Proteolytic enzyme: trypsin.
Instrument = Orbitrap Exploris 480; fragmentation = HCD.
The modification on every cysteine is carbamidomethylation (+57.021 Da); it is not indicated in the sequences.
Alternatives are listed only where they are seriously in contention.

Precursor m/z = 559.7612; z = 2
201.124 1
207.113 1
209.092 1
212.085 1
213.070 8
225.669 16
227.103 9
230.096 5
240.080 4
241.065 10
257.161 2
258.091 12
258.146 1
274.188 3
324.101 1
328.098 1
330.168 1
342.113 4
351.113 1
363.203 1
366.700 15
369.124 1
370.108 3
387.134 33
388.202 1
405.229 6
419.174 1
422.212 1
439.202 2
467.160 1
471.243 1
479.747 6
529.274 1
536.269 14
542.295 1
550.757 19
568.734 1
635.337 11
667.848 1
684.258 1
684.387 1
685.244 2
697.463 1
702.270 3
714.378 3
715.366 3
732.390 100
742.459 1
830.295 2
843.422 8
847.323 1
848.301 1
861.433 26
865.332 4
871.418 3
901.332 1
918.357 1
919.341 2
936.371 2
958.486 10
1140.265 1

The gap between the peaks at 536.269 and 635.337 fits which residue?
The match is valine (V): gap 99.068, residue mass 99.068.

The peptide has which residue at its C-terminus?
The residue is arginine (R).

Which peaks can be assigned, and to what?
y2 274.188
y3 405.229
y4 536.269
y5 635.337
y6 732.390
y6^2 366.700
y7 861.433
y8 958.486
y8^2 479.747
b2 258.091
b3 387.134
y2-NH3 257.161
y3-NH3 388.202
y6-NH3 715.366
y7-H2O 843.422
y7-H2O^2 422.212
b2-H2O 240.080
b3-H2O 369.124
a2 230.096
p-H2O^2 550.757
PE-H2O internal 209.092
PE internal 227.103

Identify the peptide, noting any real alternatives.
CPEPVMMVR
Certainty: 0.99

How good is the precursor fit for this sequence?
The error is -0.4 ppm relative to the theoretical m/z of 559.7614.

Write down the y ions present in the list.
y2, y3, y4, y5, y6, y7 and y8.

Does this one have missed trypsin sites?
Count: 0.

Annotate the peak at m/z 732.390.
The signal at m/z 732.390 is annotated y6: the last 6 residues (PVMMVR), charge 1+.